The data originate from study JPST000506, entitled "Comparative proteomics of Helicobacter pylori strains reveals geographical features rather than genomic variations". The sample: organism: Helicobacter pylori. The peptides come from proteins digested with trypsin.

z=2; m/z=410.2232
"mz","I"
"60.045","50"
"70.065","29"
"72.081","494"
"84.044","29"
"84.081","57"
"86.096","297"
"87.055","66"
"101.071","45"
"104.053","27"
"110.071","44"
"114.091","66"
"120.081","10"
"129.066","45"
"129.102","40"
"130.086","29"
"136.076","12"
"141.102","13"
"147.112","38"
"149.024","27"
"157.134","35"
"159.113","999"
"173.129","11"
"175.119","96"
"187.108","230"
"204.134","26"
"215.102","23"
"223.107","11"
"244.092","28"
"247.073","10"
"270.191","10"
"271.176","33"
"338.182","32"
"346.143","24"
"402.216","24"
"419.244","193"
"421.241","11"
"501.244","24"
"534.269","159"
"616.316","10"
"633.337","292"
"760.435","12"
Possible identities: {"SVVDMIR": "probable"}
Calculated mass: 818.4320 Da; Error: -0.2 ppm; Explained intensity: 80%; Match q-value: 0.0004; Order not shown by the fragments: S1-V2, M5-I6
Assignments: {"60.045": "a1", "72.081": "imm. V", "86.096": "imm. L/I", "104.053": "imm. M", "159.113": "a2", "175.119": "y1", "187.108": "b2", "215.102": "int(VD)", "247.073": "int(DM)", "270.191": "y2-H2O", "271.176": "y2-NH3", "346.143": "int(VDM)", "402.216": "y3-NH3", "419.244": "y3", "534.269": "y4", "616.316": "y5-NH3", "633.337": "y5"}